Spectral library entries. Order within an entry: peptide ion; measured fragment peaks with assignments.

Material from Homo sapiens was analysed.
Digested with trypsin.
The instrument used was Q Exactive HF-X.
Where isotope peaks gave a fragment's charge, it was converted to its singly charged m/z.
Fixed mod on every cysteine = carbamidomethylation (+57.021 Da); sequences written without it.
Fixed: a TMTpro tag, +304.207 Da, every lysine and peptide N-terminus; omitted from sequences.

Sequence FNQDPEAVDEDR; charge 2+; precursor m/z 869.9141
-----
112.087 (0.02) [immonium R-NH3]
116.071 (0.02)
158.093 (0.03) [y1-NH3]
175.119 (0.30) [y1]
199.108 (0.01) [int. PE-CO]
227.103 (0.04) [int. PE]
230.170 (0.05)
233.180 (0.02)
245.077 (0.01) [int. DE]
273.120 (0.03) [y2-NH3]
290.146 (0.11) [y2]
298.140 (0.06) [int. PEA]
305.214 (0.04) [intact tag]
358.135 (0.01) [int. NQD]
369.213 (0.01)
384.152 (0.01)
397.208 (0.02) [int. PEAV]
401.179 (0.02) [y3-H2O]
402.162 (0.01) [y3-NH3]
413.167 (0.01) [int. DPEA]
419.189 (0.25) [y3]
424.288 (0.05) [a1]
452.284 (0.07) [b1]
512.236 (0.03) [int. PEAVD]
517.190 (0.02) [y4-NH3]
534.216 (0.03) [y4]
566.327 (0.04) [b2]
633.286 (0.02) [y5]
666.390 (0.01) [a3]
694.385 (0.03) [b3]
704.322 (0.13) [y6]
756.305 (0.02)
792.386 (0.03) [b4-NH3]
809.413 (0.25) [b4]
912.406 (0.03) [y8-H2O]
913.393 (0.03) [y8-NH3]
930.417 (1.00) [y8]
1028.421 (0.02) [y9-NH3]
1035.507 (0.03) [b6]
1045.442 (0.02) [y9]
1106.544 (0.02) [b7]
1156.479 (0.01) [y10-NH3]
1270.521 (0.01) [y11-NH3]
1287.546 (0.03) [y11]
1409.592 (0.01)
1434.612 (0.01)
1509.657 (0.01)
1560.662 (0.03)
1565.680 (0.07)
1577.683 (0.14)
1582.700 (0.20)
1720.801 (0.02)
-----
Conf.: 0.99

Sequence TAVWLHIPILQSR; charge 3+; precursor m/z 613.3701
-----
110.072 (0.95) [immonium H]
112.087 (0.01) [immonium R-NH3]
120.081 (0.06)
136.076 (0.02)
138.067 (0.02)
154.159 (0.01)
156.077 (0.02)
158.093 (0.03) [y1-NH3]
159.092 (0.24) [immonium W]
166.061 (0.02)
175.119 (0.09) [y1]
178.134 (0.02)
183.150 (0.08) [int. IP-CO]
185.092 (0.01)
187.087 (0.05)
211.144 (0.07) [int. IP]
212.103 (0.01)
223.156 (0.12) [int. LH-CO]
230.170 (0.02)
234.124 (0.01)
242.150 (0.04) [int. LQ]
245.125 (0.03) [y2-NH3]
251.151 (0.10) [int. LH]
262.151 (0.01) [y2]
300.448 (0.07)
305.215 (0.03) [intact tag]
323.225 (0.11)
336.194 (0.01)
341.255 (0.02)
355.173 (0.02)
356.156 (0.01)
357.218 (0.01) [y6++]
364.234 (0.01) [int. LHI]
373.183 (0.02) [y3-NH3]
381.727 (0.04)
390.210 (0.03) [y3]
406.262 (0.05) [b1]
418.299 (0.02)
424.292 (0.01)
427.745 (0.01)
434.258 (0.01)
440.283 (0.01)
449.306 (0.01) [a2]
451.321 (0.03)
452.287 (0.03) [int. PILQ]
477.299 (0.15) [b2]
483.790 (0.02)
486.268 (0.03) [y4-NH3]
503.294 (0.04) [y4]
548.374 (0.04) [a3]
576.368 (0.45) [b3]
616.380 (0.02) [y5]
633.390 (0.02)
645.391 (0.01)
661.459 (0.01)
681.126 (0.01)
689.452 (0.02)
696.407 (0.05) [y6-NH3]
713.431 (1.00) [y6]
718.459 (0.02)
734.452 (0.07) [a4]
746.474 (0.03)
748.417 (0.03)
761.448 (0.02)
762.448 (0.58) [b4]
826.515 (0.15) [y7]
847.538 (0.05) [a5]
861.501 (0.02)
875.532 (0.47) [b5]
963.574 (0.12) [y8]
984.596 (0.03) [a6]
1012.589 (0.07) [b6]
1023.339 (0.01)
1076.656 (0.05) [y9]
1262.743 (0.01) [y10]
-----
Conf.: 0.99

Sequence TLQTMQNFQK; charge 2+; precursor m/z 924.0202
-----
110.072 (0.11)
120.081 (0.07) [immonium F]
136.076 (0.04)
138.055 (0.08)
173.150 (0.08)
175.119 (0.16)
179.170 (0.05)
210.092 (0.14)
230.170 (0.67)
232.177 (0.13)
233.180 (0.22)
233.187 (0.04)
248.194 (0.04)
300.446 (0.05)
305.214 (0.53) [intact tag]
323.225 (0.19)
343.197 (0.04) [int. LQT]
348.258 (0.04)
362.237 (0.09)
364.251 (0.03)
376.288 (0.04)
378.267 (0.11) [a1]
388.253 (0.05)
388.289 (0.31)
392.247 (0.24)
404.284 (0.06)
406.263 (0.54) [b1]
418.299 (0.11)
435.215 (0.06)
451.321 (1.00) [y1]
491.352 (0.06) [a2]
501.338 (0.05) [b2-H2O]
505.332 (0.12)
519.347 (0.27) [b2]
536.374 (0.04)
561.369 (0.04) [y2-H2O]
562.354 (0.09) [y2-NH3]
579.379 (0.25) [y2]
580.365 (0.09)
590.324 (0.10)
619.374 (0.19)
619.412 (0.10) [a3]
645.428 (0.04)
647.406 (0.40) [b3]
661.396 (0.05)
662.414 (0.05)
667.394 (0.18)
689.391 (0.06)
690.411 (0.12)
704.427 (0.07)
726.449 (0.27) [y3]
730.443 (0.13) [b4-H2O]
747.430 (0.04)
748.455 (0.31) [b4]
767.460 (0.09)
798.435 (0.05)
799.439 (0.05)
802.473 (0.03)
803.478 (0.09)
807.477 (0.05)
834.465 (0.08)
835.468 (0.09)
840.491 (0.24) [y4]
851.500 (0.07) [a5]
861.484 (0.05) [b5-H2O]
879.493 (0.24) [b5]
896.521 (0.08)
899.485 (0.12)
915.023 (0.05) [precursor-H2O++]
947.546 (0.05)
948.549 (0.05)
951.525 (0.08) [y5-NH3]
965.540 (0.04)
966.543 (0.09)
968.548 (0.13) [y5]
1007.553 (0.24) [b6]
1013.569 (0.04)
1030.585 (0.08)
1044.608 (0.04)
1048.600 (0.10)
1099.593 (0.17) [y6]
1121.594 (0.28) [b7]
1156.621 (0.08)
1180.644 (0.05)
1200.642 (0.13) [y7]
1227.660 (0.08)
1240.668 (0.05) [a8]
1268.663 (0.19) [b8]
1328.697 (0.05) [y8]
1342.701 (0.04)
1396.722 (0.13) [b9]
1542.830 (0.08)
1617.866 (0.08)
1655.880 (0.06)
1667.886 (0.16)
1672.890 (0.28)
1675.880 (0.05)
1685.897 (0.59)
1690.912 (0.98)
1830.011 (0.12)
-----
Conf.: 0.99